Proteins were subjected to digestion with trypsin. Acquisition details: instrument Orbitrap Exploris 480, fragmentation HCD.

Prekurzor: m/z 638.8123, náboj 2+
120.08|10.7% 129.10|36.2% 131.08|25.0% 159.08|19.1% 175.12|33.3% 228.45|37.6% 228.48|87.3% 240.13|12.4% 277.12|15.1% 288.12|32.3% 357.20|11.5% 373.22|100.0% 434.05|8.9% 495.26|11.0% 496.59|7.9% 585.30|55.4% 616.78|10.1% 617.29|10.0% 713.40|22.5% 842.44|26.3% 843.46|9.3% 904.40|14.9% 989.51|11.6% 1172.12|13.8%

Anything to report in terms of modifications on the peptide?
Modifications to report: none.

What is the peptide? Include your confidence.
  SAEFEKPDPTR	firm, 99%

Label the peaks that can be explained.
120.08 immonium F, 131.08 a2, 159.08 b2, 175.12 y1, 277.12 internal EF, 288.12 b3, 357.20 y6 2+, 373.22 y3, 495.26 y8 2+, 585.30 y5, 713.40 y6, 842.44 y7, 904.40 b8, 989.51 y8

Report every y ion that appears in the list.
y1, y3, y5, y6, y7 and y8.